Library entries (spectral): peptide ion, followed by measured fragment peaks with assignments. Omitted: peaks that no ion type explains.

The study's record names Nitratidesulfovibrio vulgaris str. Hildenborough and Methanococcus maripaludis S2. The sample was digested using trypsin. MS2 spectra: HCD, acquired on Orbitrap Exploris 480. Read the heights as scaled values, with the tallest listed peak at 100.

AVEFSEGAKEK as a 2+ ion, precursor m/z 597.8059
m=102.055 h=6.2 immonium E
m=120.081 h=3.5 immonium F
m=129.102 h=9.2 y1-H2O
m=130.087 h=2.6 y1-NH3
m=143.118 h=100.0 a2
m=147.113 h=6.6 y1
m=171.113 h=66.7 b2
m=201.124 h=2.4 int. VE-CO
m=229.119 h=5.5 int. VE
m=249.124 h=9.2 int. EF-CO
m=258.145 h=3.9 y2-H2O
m=259.107 h=2.0 int. EF-H2O
m=274.105 h=1.7 int. SEG
m=276.156 h=4.6 y2
m=277.119 h=3.7 int. EF
m=300.156 h=27.3 b3
m=345.141 h=2.2 int. SEGA
m=346.141 h=4.2 int. EFS-H2O
m=364.152 h=1.8 int. EFS
m=374.695 h=3.5 y7 2+
m=404.251 h=9.4 y3
m=419.230 h=2.5 a4
m=447.229 h=2.4 b4
m=448.231 h=9.5 y8 2+
m=475.288 h=4.2 y4
m=503.747 h=39.6 y9-H2O 2+
m=512.752 h=26.0 y9 2+
m=514.298 h=1.6 y5-H2O
m=532.309 h=24.2 y5
m=562.286 h=12.3 y10 2+
m=588.803 h=3.8 p-H2O 2+
m=643.342 h=4.2 y6-H2O
m=661.353 h=17.0 y6
m=730.372 h=3.7 y7-H2O
m=748.385 h=66.9 y7
m=877.444 h=5.3 y8-H2O
m=895.454 h=74.9 y8
m=1006.485 h=19.7 y9-H2O
m=1024.496 h=98.6 y9
m=1048.499 h=3.4 b10
m=1123.555 h=1.7 y10
Estimated probability: 99%

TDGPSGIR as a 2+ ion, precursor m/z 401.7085
m=127.087 h=5.3 int. GP-CO
m=145.062 h=2.2 int. SG
m=155.082 h=3.9 int. GP
m=158.094 h=2.4 y1-NH3
m=173.056 h=3.4 int. DG
m=175.120 h=29.3 y1
m=189.088 h=22.9 a2
m=199.072 h=2.9 b2-H2O
m=217.083 h=30.2 b2
m=256.094 h=4.4 b3-H2O
m=265.159 h=17.7 y5 2+
m=271.178 h=3.1 y2-NH3
m=274.105 h=4.7 b3
m=284.665 h=3.1 y6-H2O 2+
m=288.204 h=2.4 y2
m=293.670 h=5.4 y6 2+
m=345.226 h=12.5 y3
m=392.701 h=3.8 p-H2O 2+
m=414.246 h=2.0 y4-H2O
m=432.258 h=26.4 y4
m=512.284 h=2.0 y5-NH3
m=529.312 h=27.8 y5
m=568.322 h=2.9 y6-H2O
m=569.309 h=4.6 y6-NH3
m=586.333 h=100.0 y6
m=683.350 h=14.6 y7-H2O
m=701.360 h=26.2 y7
Estimated probability: 99%

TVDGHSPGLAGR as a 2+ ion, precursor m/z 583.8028
m=110.072 h=14.5 immonium H
m=158.093 h=4.8 y1-NH3
m=173.129 h=47.9 a2
m=175.120 h=20.9 y1
m=195.089 h=6.4 int. GH
m=201.124 h=13.6 b2
m=225.099 h=4.9 int. HS
m=232.141 h=3.7 y2
m=264.108 h=2.6 int. GHS-H2O
m=282.121 h=6.8 int. GHS
m=303.178 h=5.0 y3
m=310.116 h=7.1 int. DGH
m=316.152 h=4.1 b3
m=388.714 h=9.7 y8-H2O 2+
m=397.148 h=9.7 int. DGHS
m=397.718 h=17.2 y8 2+
m=417.223 h=6.7 y9-H2O 2+
m=426.230 h=14.8 y9 2+
m=473.286 h=5.8 y5
m=474.739 h=17.5 y10-H2O 2+
m=482.238 h=23.5 a5
m=483.743 h=48.1 y10 2+
m=492.222 h=4.6 b5-H2O
m=510.231 h=16.7 b5
m=524.276 h=3.2 y11-H2O 2+
m=533.277 h=9.4 y11 2+
m=569.270 h=5.9 a6
m=570.339 h=100.0 y6
m=574.797 h=45.1 p-H2O 2+
m=579.254 h=7.8 b6-H2O
m=597.265 h=22.8 b6
m=639.361 h=4.2 y7-H2O
m=640.348 h=2.2 y7-NH3
m=657.370 h=80.2 y7
m=794.430 h=13.4 y8
m=851.452 h=20.5 y9
m=864.428 h=2.6 b9
m=948.472 h=3.5 y10-H2O
m=949.458 h=3.1 y10-NH3
m=966.479 h=52.5 y10
Estimated probability: 99%

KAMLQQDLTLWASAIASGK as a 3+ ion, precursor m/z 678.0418
m=101.072 h=4.3 immonium Q
m=104.053 h=4.8 immonium M
m=129.103 h=20.6 y1-H2O
m=147.113 h=3.0 y1
m=159.092 h=81.5 immonium W
m=187.145 h=6.7 int. LT-CO
m=204.135 h=6.6 y2
m=215.141 h=3.3 int. LT
m=244.094 h=3.9 int. QD
m=258.126 h=6.4 int. WA
m=291.168 h=25.6 y3
m=300.172 h=7.3 int. LW
m=331.181 h=5.0 b3
m=343.200 h=5.9 int. ASAI
m=362.205 h=28.5 y4
m=408.209 h=5.7 b7 2+
m=437.229 h=16.3 y9-NH3 2+
m=444.268 h=12.3 b4
m=445.743 h=6.7 y9 2+
m=475.290 h=20.5 y5
m=485.237 h=3.6 int. LQQD
m=506.271 h=10.5 b9-H2O 2+
m=515.276 h=15.2 b9 2+
m=546.327 h=21.3 y6
m=562.810 h=4.1 b10-H2O 2+
m=572.324 h=12.0 b5
m=615.348 h=3.4 y7-H2O
m=633.359 h=78.3 y7
m=664.862 h=7.6 b11 2+
m=686.390 h=6.1 y8-H2O
m=700.380 h=10.6 b6
m=704.397 h=100.0 y8
m=798.389 h=2.9 b7-NH3
m=815.412 h=31.1 b7
m=872.469 h=5.6 y9-H2O
m=890.478 h=73.6 y9
m=900.495 h=2.9 a8
m=928.497 h=19.2 b8
m=1003.562 h=14.9 y10
m=1011.535 h=38.8 b9-H2O
m=1029.545 h=39.4 b9
m=1104.614 h=8.7 y11
m=1124.619 h=11.9 b10-H2O
m=1142.629 h=45.8 b10
Estimated probability: 99%